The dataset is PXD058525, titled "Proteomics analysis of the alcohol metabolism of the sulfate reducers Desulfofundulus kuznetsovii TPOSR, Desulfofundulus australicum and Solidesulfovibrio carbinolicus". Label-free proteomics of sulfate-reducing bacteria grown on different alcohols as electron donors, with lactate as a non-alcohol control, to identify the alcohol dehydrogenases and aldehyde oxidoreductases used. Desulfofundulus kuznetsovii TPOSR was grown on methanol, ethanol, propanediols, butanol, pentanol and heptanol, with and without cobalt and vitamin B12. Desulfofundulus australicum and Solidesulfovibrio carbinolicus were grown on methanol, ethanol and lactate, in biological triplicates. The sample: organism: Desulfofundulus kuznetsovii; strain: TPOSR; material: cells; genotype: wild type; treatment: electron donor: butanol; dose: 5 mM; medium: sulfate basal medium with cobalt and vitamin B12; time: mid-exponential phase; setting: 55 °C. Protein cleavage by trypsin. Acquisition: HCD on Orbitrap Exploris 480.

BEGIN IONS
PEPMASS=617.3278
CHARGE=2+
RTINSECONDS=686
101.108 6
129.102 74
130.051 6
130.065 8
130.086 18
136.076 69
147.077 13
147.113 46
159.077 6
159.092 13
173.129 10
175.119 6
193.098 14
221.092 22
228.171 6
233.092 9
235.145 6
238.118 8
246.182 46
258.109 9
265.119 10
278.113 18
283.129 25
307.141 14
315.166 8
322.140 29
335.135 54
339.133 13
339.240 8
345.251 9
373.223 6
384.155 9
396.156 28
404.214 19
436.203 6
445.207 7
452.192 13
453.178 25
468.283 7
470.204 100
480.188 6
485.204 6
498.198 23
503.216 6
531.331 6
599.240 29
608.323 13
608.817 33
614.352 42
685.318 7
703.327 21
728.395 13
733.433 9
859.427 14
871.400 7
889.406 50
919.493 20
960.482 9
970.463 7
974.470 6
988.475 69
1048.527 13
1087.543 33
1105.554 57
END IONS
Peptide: KGEGETTWVVK 0.99
Chemical formula: C55H88N14O18
Calculated mass: 1232.6401 Da
Error: +0.8 ppm
Cleavages seen: 7 of 10
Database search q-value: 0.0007
Protein: Carbon monoxide dehydrogenase (SAMN02745218_01605, A0A1M4ZHV6)
Position in protein: 179-189
Precursor neutral mass: 1232.641 Da
Annotated peaks: 101.108 [a1]; 129.102 [y1-H2O]; 130.086 [y1-NH3]; 147.113 [y1]; 159.092 [immonium W]; 228.171 [y2-H2O]; 246.182 [y2]; 315.166 [b3]; 345.251 [y3]; 436.203 [b8-H2O^2]; 445.207 [b8^2]; 531.331 [y4]; 608.323 [precursor-H2O^2]; 608.817 [precursor-NH3^2]; 685.318 [b7-H2O]; 703.327 [b7]; 871.400 [b8-H2O]; 889.406 [b8]; 919.493 [y8]; 960.482 [a9]; 970.463 [b9-H2O]; 988.475 [b9]; 1048.527 [y9]; 1087.543 [b10]; 1105.554 [y10]